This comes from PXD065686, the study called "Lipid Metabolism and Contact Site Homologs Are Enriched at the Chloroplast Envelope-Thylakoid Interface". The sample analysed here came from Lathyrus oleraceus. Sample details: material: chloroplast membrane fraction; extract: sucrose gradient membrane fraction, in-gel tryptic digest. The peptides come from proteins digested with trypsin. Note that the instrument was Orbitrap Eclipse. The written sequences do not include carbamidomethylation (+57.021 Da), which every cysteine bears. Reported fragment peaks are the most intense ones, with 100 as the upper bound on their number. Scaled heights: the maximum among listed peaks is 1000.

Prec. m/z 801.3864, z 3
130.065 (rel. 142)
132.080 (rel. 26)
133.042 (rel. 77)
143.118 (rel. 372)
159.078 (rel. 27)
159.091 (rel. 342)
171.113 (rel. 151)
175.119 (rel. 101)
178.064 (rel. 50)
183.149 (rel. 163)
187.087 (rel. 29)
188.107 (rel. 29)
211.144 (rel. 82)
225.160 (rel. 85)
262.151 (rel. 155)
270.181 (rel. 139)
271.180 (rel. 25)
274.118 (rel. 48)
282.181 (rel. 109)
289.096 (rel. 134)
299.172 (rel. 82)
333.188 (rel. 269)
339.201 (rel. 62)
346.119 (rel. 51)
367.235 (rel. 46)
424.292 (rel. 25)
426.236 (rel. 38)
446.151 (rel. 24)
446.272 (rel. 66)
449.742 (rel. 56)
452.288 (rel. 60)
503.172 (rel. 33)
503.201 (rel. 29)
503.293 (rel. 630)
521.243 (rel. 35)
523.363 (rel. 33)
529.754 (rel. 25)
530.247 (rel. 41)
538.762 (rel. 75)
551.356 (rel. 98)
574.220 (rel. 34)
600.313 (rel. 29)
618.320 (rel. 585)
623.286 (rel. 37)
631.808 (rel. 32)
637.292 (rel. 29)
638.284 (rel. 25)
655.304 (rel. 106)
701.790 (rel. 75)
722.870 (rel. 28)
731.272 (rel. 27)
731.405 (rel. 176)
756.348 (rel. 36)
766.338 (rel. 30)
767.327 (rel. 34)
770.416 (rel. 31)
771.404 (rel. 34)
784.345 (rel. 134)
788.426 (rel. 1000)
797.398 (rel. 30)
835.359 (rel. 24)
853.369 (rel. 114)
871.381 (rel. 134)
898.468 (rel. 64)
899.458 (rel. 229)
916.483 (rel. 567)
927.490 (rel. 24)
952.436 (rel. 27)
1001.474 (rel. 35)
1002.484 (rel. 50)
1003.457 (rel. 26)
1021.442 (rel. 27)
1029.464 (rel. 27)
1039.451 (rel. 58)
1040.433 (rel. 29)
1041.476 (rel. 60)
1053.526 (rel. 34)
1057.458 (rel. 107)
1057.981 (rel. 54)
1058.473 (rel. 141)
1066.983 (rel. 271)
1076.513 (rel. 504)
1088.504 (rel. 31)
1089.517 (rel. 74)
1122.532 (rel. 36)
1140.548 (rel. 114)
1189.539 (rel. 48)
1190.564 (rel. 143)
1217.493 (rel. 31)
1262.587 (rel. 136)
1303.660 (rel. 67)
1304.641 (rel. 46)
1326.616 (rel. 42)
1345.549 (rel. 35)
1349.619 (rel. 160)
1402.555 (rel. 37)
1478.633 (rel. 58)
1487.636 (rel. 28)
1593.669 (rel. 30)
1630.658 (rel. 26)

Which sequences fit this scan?
GLVPLAGSNDESWCQGLDGLASR 99%

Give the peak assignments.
{"175.119": "y1", "262.151": "y2", "333.188": "y3", "446.272": "y4", "503.293": "y5", "618.320": "y6", "731.405": "y7", "788.426": "y8", "916.483": "y9", "1076.513": "y10", "538.762": "y10++", "1262.587": "y11", "631.808": "y11++", "1349.619": "y12", "1066.983": "y20++", "171.113": "b2", "270.181": "b3", "367.235": "b4", "551.356": "b6", "1053.526": "b11", "1140.548": "b12", "600.313": "y6-H2O", "770.416": "y8-H2O", "771.404": "y8-NH3", "898.468": "y9-H2O", "899.458": "y9-NH3", "449.742": "y9-H2O++", "529.754": "y10-H2O++", "530.247": "y10-NH3++", "623.286": "y11-NH3++", "1057.981": "y20-H2O++", "1058.473": "y20-NH3++", "1122.532": "b12-H2O", "143.118": "a2", "523.363": "a6", "159.078": "internal AS", "183.149": "internal PL-CO", "211.144": "internal PL", "274.118": "internal SW", "282.181": "internal PLA", "289.096": "internal CQ", "299.172": "internal QGL", "339.201": "internal PLAG", "346.119": "internal CQG", "426.236": "internal PLAGS", "446.151": "internal SNDE", "133.042": "imm. C(cam)", "159.091": "imm. W"}

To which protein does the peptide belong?
Fructose-bisphosphate aldolase 1, chloroplastic (Q01516, Pisum sativum), residues 108 to 130 (other genes whose proteins hold it: 1).

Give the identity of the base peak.
m/z 788.426 represents y8, namely the last 8 residues (GLDGLASR), charge 1+.

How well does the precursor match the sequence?
The error is +1.7 ppm relative to the theoretical m/z of 801.3850.

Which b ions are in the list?
b2, b3, b4, b6, b11 and b12.